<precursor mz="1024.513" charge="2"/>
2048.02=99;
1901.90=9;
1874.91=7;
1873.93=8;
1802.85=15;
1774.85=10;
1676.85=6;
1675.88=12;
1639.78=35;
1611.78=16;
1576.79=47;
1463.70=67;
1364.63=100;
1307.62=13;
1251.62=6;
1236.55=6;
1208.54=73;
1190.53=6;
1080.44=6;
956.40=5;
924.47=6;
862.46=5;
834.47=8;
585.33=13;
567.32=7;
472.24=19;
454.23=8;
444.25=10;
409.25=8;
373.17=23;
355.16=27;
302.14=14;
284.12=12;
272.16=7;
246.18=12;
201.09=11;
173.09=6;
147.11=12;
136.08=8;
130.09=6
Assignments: 130.09: y1-NH3, 136.08: imm. Y, 147.11: y1, 173.09: a2, 201.09: b2, 246.18: y2, 272.16: internal TAV, 284.12: b3-H2O, 302.14: b3, 355.16: b4-H2O, 373.17: b4, 409.25: y3, 444.25: a5, 454.23: b5-H2O, 472.24: b5, 567.32: b6-H2O, 585.33: b6, 924.47: y17^2, 1190.53: y10-H2O, 1208.54: y10, 1251.62: b12, 1307.62: y11, 1364.63: y12, 1463.70: y13, 1576.79: y14, 1611.78: a16, 1639.78: b16, 1774.85: a17, 1802.85: b17, 1873.93: a18, 1901.90: b18, 2048.02: precursor
Call: AETAVLVGVPYEASTEYVK plus a sodium ion in place of a proton (+21.982 Da), site not determined
Confidence in the match: high
Other contenders: n/a
Measured neutral mass: 2047.011 Da

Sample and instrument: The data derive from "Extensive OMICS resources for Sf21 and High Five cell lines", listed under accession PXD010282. Species listed for the study: Spodoptera frugiperda and Trichoplusia ni. Sample conditions: strain: High Five; material: cells; extract: tryptic peptides, high pH reversed-phase prefractionated; method: MaxQuant Andromeda peak list, HCD FTMS. The proteins were cleaved with trypsin. These are deconvoluted peaks, so an ion of higher charge, the precursor included, can appear at its 1+ m/z.